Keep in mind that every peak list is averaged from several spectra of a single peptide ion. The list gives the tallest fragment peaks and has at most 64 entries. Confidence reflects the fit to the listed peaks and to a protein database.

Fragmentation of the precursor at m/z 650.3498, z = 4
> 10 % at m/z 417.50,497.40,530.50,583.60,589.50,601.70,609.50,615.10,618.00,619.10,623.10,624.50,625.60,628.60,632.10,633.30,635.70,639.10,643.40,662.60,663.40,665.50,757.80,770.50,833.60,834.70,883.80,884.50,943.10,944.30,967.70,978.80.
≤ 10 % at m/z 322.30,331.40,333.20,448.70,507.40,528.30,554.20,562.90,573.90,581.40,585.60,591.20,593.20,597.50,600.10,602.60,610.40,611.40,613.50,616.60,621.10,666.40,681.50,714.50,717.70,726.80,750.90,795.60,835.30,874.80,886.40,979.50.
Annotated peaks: 322.30: y6²⁺, 331.40: y3, 417.50: b9²⁺, 497.40: b5, 528.30: y5-H2O, 573.90: b12²⁺, 589.50: y17³⁺, 643.40: y6, 662.60: y13²⁺, 665.50: b7, 666.40: b7 isotope, 714.50: y7, 757.80: y23³⁺, 770.50: y15²⁺, 833.60: b9, 834.70: b9 isotope, 835.30: y16²⁺, 883.80: y17²⁺, 886.40: b18²⁺, 943.10: b19²⁺, 967.70: y19²⁺, 978.80: b20²⁺
Matches:
#1 KVTPAPAPAPESEPSKPSIAPSQPSK 0.99
PTMs: none; Share of listed intensity explained: 49%; Backbone bonds with an ion: 12 of 25; Source protein: RNA polymerase II degradation factor 1 (def1, O43024); Protein positions: 295-320; Protein's organism: Schizosaccharomyces pombe; Stretches of unproven order: K1-T3, P4-A5, P6-A7, P8-A9, P14-S18, P21-Q23, P24-K26

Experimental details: The sample was sourced from Schizosaccharomyces pombe. Fragmentation was carried out by CID. The fragment scans are low resolution (about ±0.5 m/z).